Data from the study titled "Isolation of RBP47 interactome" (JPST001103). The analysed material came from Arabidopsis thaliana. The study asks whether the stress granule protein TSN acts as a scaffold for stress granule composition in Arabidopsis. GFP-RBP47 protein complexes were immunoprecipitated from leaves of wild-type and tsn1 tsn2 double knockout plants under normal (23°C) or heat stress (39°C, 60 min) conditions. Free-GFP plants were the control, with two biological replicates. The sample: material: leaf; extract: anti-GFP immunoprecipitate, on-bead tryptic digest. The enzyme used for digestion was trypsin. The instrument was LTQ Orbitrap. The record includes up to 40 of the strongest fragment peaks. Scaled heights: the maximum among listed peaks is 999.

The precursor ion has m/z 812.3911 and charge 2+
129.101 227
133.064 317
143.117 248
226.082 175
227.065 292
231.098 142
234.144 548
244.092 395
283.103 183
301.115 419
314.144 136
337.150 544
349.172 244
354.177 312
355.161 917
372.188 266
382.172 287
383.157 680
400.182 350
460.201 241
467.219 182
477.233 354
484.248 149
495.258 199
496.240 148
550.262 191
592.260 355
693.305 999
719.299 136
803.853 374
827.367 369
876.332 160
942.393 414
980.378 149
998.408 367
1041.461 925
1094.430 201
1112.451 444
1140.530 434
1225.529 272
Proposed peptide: AVANQVVDNYYRPD (90%)
Mods: none | Chemical formula: C71H106N20O24 | Calculated mass: 1622.7689 Da | Mass error: -0.8 ppm | Explained intensity: 22% | Cleavages seen: 6 of 13 | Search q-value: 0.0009 | From protein: Large ribosomal subunit protein eL28z (RPL28A, O82204) | Position in protein: 100-113 | Observed mass: 1622.768 Da | Specificity: one end was not made by the enzyme | Order taken from the database: A1-Q5, N9-Y10, Y11-R12, P13-D14
Explained peaks: 231.098 (y_2) | 550.262 (y_4) | 827.367 (y_6) | 942.393 (y_7) | 1041.461 (y_8) | 1140.530 (y_9) | 484.248 (b_5) | 143.117 (a_2) | 314.144 (int ANQ)